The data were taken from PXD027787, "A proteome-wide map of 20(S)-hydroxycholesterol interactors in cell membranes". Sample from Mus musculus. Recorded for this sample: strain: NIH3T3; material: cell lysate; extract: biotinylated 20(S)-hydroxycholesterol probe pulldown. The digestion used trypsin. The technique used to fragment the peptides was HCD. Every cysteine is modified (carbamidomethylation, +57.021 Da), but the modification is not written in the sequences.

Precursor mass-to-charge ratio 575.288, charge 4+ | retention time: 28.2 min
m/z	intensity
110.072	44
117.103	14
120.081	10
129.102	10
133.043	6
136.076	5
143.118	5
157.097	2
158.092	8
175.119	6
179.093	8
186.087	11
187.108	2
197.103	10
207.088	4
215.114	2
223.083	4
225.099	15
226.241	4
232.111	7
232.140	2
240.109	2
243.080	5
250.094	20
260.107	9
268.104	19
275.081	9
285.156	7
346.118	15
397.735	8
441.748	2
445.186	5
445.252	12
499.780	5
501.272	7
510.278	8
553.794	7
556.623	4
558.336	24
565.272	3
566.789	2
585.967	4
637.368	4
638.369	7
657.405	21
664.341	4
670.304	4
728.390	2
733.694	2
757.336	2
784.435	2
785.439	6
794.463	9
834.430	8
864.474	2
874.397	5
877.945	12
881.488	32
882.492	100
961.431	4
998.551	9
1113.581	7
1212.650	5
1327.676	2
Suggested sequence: VCNAVSPDKDVDGFHVINVGR
Assignment confidence: confident, 99%
Modified residues: only the fixed ones
Molecular formula: C98H156N30O32S
Calculated mass: 2297.1223 Da
Backbone bonds with an ion: 16 of 20
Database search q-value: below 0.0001
From protein: Bifunctional methylenetetrahydrofolate dehydrogenase/cyclohydrolase, mitochondrial (Mthfd2, P18155)
Protein positions: 144-164
Order not shown by the fragments: N3-A4, P7-D8, G13-F14, N18-V19
Explained peaks: 110.07 = imm. H, 120.08 = imm. F, 133.04 = imm. C(cam), 158.09 = y1-NH3, 175.12 = y1, 215.11 = y2-NH3, 232.11 = a2, 232.14 = y2, 260.11 = b2, 285.16 = internal-NAV, 346.12 = internal-CNA, 397.74 = y7++, 445.19 = b4, 445.25 = y4, 499.78 = y9++, 556.62 = y15+++, 558.34 = y5, 657.41 = y6, 664.34 = y12++, 670.30 = b13-H2O++, 728.39 = y13++, 733.69 = y20+++, 794.46 = y7, 834.43 = y15++, 877.95 = y16++, 998.55 = y9, 1113.58 = y10, 1212.65 = y11, 1327.68 = y12